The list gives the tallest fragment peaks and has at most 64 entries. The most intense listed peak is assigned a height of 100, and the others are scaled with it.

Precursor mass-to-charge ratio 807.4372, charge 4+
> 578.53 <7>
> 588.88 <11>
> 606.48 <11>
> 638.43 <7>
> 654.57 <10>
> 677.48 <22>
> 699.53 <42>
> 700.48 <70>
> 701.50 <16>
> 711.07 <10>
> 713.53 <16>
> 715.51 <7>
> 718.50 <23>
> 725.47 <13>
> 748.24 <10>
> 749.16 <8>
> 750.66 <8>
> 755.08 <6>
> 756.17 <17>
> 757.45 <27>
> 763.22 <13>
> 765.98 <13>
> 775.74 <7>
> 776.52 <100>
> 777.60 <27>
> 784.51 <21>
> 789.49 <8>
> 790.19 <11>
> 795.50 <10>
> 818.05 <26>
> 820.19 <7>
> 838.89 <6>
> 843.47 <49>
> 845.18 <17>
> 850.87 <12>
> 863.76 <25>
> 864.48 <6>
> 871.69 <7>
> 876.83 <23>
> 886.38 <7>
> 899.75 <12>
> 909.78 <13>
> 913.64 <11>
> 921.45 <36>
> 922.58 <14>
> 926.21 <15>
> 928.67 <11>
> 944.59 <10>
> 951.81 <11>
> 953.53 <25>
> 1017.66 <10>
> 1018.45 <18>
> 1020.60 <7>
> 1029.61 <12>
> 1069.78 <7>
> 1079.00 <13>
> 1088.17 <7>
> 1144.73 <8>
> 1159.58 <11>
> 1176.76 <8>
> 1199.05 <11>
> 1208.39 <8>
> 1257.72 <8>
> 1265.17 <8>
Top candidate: VAPAPAAVVPPTGPGM[Oxidation]APVPTGVFTDIPISN[Deamidated]IR
Confidence in the match: 65%
Next best: VAPAPAAVVPPTGP[Oxidation]GMAPVPTGVFTDIPISN[Deamidated]IR 10%
The site of the modification is ambiguous.
Ion assignments, assuming the first:
> 578.53 <7> <b7>
> 588.88 <11> <?>
> 606.48 <11> <?>
> 638.43 <7> <y11 2+>
> 654.57 <10> <?>
> 677.48 <22> <b8>
> 699.53 <42> <?>
> 700.48 <70> <y6>
> 701.50 <16> <y6 isotope>
> 711.07 <10> <?>
> 713.53 <16> <?>
> 715.51 <7> <b16 2+>
> 718.50 <23> <?>
> 725.47 <13> <?>
> 748.24 <10> <?>
> 749.16 <8> <?>
> 750.66 <8> <?>
> 755.08 <6> <?>
> 756.17 <17> <?>
> 757.45 <27> <?>
> 763.22 <13> <?>
> 765.98 <13> <y14 2+>
> 775.74 <7> <?>
> 776.52 <100> <b9>
> 777.60 <27> <b9 isotope>
> 784.51 <21> <?>
> 789.49 <8> <?>
> 790.19 <11> <?>
> 795.50 <10> <y7-H2O>
> 818.05 <26> <?>
> 820.19 <7> <?>
> 838.89 <6> <?>
> 843.47 <49> <?>
> 845.18 <17> <?>
> 850.87 <12> <?>
> 863.76 <25> <?>
> 864.48 <6> <?>
> 871.69 <7> <?>
> 876.83 <23> <?>
> 886.38 <7> <?>
> 899.75 <12> <y17 2+>
> 909.78 <13> <?>
> 913.64 <11> <?>
> 921.45 <36> <?>
> 922.58 <14> <?>
> 926.21 <15> <?>
> 928.67 <11> <y8>
> 944.59 <10> <?>
> 951.81 <11> <?>
> 953.53 <25> <?>
> 1017.66 <10> <?>
> 1018.45 <18> <?>
> 1020.60 <7> <?>
> 1029.61 <12> <y9>
> 1069.78 <7> <y21-H2O 2+>
> 1079.00 <13> <y21 2+>
> 1088.17 <7> <?>
> 1144.73 <8> <?>
> 1159.58 <11> <?>
> 1176.76 <8> <y10>
> 1199.05 <11> <?>
> 1208.39 <8> <?>
> 1257.72 <8> <y11-H2O>
> 1265.17 <8> <?>

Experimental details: Taxonomy: Homo sapiens. The digesting enzyme was trypsin. Fragment m/z values are accurate only to about 0.5.